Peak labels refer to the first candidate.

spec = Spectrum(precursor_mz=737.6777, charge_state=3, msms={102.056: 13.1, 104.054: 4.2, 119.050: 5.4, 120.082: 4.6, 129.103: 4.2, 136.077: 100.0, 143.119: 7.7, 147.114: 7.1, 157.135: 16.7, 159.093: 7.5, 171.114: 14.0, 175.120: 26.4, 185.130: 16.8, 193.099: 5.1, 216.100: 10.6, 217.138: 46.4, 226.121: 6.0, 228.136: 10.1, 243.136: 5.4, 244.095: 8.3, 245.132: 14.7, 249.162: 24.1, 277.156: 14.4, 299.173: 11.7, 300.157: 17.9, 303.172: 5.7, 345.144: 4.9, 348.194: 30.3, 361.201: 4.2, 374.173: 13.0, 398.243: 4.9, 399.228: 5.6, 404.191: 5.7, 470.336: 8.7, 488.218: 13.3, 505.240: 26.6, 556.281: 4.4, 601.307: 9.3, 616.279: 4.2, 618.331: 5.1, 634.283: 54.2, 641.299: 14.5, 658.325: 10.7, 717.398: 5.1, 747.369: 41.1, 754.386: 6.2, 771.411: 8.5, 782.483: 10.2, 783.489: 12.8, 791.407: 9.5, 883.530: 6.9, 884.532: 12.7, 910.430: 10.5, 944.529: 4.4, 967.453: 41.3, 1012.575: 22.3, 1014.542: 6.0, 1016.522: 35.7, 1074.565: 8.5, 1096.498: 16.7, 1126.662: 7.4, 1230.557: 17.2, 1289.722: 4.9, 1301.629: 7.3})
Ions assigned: 102.06 imm E; 120.08 imm F; 136.08 imm Y; 143.12 internal LG-28; 171.11 internal LG; 175.12 y1; 216.10 internal TN; 217.14 a2; 228.14 internal NL; 243.14 internal IE; 244.10 internal EN; 245.13 b2; 249.16 internal YI-28; 277.16 internal YI; 345.14 internal TNE; 374.17 b3; 398.24 internal NLGI; 404.19 y3; 488.22 b4; 505.24 y4; 601.31 b5; 616.28 y5-18; 634.28 y5; 641.30 b6-17; 658.33 b6; 747.37 y6; 754.39 b7-17; 771.41 b7; 910.43 y7; 967.45 y8; 1096.50 y9
Potential peptides: {"PFENLGITNEEGYIETNDR": 0.99}
Modified residues: none; Chemical formula: C95H143N25O36; Theoretical neutral mass: 2210.0128 Da; Precursor error: -0.7 ppm; Intensity explained: 63%; Protein: Thioredoxin reductase (trxB, P80880)

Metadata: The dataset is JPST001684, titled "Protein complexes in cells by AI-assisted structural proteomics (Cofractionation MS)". Source species: Bacillus subtilis subsp. subtilis str. 168. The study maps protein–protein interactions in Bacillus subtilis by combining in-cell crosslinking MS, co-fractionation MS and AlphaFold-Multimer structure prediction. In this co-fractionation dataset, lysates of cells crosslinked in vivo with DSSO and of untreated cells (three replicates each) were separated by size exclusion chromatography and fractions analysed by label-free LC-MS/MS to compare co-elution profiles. Experimental condition: strain: 168. For digestion, trypsin was used. MS instrument: Q Exactive.